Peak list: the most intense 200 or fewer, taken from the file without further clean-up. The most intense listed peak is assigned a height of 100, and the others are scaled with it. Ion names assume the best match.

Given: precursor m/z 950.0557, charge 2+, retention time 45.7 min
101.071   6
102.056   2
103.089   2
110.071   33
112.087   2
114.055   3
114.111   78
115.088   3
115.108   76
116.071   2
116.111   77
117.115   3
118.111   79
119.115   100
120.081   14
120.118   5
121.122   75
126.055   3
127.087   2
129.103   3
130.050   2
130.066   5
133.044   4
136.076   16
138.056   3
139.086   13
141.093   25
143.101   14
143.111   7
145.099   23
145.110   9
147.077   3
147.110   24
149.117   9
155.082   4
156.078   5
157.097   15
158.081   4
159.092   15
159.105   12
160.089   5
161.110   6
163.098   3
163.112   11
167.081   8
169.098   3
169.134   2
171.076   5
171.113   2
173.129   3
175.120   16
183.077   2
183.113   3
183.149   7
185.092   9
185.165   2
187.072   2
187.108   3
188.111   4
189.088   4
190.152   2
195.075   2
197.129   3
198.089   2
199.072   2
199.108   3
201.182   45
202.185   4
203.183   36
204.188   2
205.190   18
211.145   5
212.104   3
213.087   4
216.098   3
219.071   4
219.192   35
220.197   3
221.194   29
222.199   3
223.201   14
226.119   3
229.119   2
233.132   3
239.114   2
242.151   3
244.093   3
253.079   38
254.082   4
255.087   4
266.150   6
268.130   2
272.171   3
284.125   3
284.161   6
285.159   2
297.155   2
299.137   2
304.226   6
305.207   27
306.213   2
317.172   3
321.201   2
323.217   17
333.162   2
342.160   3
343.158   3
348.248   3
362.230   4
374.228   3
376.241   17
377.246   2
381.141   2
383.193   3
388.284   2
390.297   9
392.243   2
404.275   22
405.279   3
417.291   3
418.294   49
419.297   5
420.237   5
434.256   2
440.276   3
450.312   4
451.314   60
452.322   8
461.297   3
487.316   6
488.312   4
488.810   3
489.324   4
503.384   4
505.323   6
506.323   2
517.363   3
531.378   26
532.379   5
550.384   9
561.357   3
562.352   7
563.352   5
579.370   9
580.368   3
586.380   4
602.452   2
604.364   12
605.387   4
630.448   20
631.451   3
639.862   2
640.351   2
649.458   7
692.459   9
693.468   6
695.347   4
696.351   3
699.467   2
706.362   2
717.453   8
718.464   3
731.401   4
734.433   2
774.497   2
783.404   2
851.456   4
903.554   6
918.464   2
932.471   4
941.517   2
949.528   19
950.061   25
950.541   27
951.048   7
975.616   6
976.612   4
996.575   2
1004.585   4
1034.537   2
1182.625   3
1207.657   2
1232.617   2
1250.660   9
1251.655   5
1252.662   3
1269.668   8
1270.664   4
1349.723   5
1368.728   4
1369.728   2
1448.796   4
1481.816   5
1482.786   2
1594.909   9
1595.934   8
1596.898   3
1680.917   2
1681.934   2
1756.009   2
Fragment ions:
451.314	y1 +K(+304.21)
550.384	y2 +V
649.458	y3 +V
996.575	y6 +TMD
1182.625	y8 +GE
1269.668	y9 +S
1368.728	y10 +V
1481.816	y11 +L
418.294	b1 +(+304.21)-L
531.378	b2 +L
630.448	b3 +V
774.497	b5 +SG
903.554	b6 +E
1004.585	b7 +T
1250.660	b9 +MD
1349.723	b10 +V
1448.796	b11 +V
699.467	b4-H2O
390.297	a1
503.384	a2
602.452	a3
102.056	imm(E)
114.111	reporter
115.108	reporter
116.111	reporter
117.115	reporter
118.111	reporter
119.115	reporter
120.118	reporter
121.122	reporter
419.297	b1 isotope
532.379	b2 isotope
631.451	b3 isotope
1251.655	b9 isotope
1252.662	b9 2nd isotope
1270.664	y9 isotope
1369.728	y10 isotope
ID: (+304.21)-LLVSGETMDVVK(+304.21)
Conf.: 99%
Formula: C70[13C]14H147N19[15N]2O25S
Theoretical neutral mass: 1898.1008 Da
Matched intensity: 41%
Bond coverage: 10 of 11
Order not shown by the fragments: M8-D9

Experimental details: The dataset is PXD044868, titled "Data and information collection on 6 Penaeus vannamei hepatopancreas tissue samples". Organism: Penaeus vannamei. Sample details: material: hepatopancreas; treatment: white spot syndrome virus infection; time: 12 h post infection. enzyme=trypsin. Spectrometer: Q Exactive HF.